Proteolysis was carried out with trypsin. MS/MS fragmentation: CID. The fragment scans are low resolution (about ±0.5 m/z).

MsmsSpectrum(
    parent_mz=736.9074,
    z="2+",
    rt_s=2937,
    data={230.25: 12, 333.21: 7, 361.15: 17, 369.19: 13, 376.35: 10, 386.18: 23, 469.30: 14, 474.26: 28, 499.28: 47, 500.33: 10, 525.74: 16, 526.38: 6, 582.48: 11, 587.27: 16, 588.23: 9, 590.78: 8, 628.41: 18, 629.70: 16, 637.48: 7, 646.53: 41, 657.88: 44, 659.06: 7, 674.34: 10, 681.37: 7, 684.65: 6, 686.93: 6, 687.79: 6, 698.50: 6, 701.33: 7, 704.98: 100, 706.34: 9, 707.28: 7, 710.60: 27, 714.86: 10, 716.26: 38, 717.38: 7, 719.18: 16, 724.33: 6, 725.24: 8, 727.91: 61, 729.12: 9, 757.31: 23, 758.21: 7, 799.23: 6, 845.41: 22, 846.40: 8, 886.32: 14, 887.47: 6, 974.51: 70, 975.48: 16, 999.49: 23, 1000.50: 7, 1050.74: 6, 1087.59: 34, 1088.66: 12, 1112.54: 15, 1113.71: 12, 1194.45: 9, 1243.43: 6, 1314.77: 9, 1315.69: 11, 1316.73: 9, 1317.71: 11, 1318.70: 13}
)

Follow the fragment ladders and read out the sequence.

Since the precursor at m/z 736.9074 has charge 2+, its neutral mass is 1471.800 Da.

y ladder from the C-terminus, baseline water + proton = 19.018:
y? 386.18: +367.16 = an unassigned stretch
y? 499.28: +113.10 = L/I
y? 628.41: +129.13 = E
y? 757.31: +128.90 = E
y? 886.32: +129.01 = E
y? 999.49: +113.17 = L/I
y? 1112.54: +113.05 = L/I
Last y -> MH+ (whole peptide): 360.27 = M with the terminal +229.16

For the b series, read from the N-terminus and start from a proton (1.007):
b1 361.15: +360.14 = M with the terminal +229.16
b2 474.26: +113.11 = L/I
b3 587.27: +113.01 = L/I
b4 716.26: +128.99 = E
b5 845.41: +129.15 = E
b6 974.51: +129.10 = E
b7 1087.59: +113.08 = L/I
(MH+ - H2O) less the final b ion: 367.21 = an unassigned stretch

That gives [TMT6plex]-MLLEEEL[367.16 Da]; these steps do not settle the rest. Any L could be I.

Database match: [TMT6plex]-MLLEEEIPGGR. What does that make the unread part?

Gap 367.16 -> PGGR (367.197)
The whole peptide comes to 1471.791 Da, against 1471.800 measured.

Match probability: 0.99
Identified fragments: a1 (333.21), b1 (361.15), y4-NH3 (369.19), y4 (386.18), b2 (474.26), y5 (499.28), b3 (587.27), y6 (628.41), b4-H2O (698.50), b4 (716.26), b4+i (717.38), p-H2O^2 (727.91), y7 (757.31), y7+i (758.21), b5 (845.41), b5+i (846.40), y8 (886.32), y8+i (887.47), b6 (974.51), b6+i (975.48), y9 (999.49), y9+i (1000.50), b7 (1087.59), b7+i (1088.66), y10 (1112.54), y10+i (1113.71)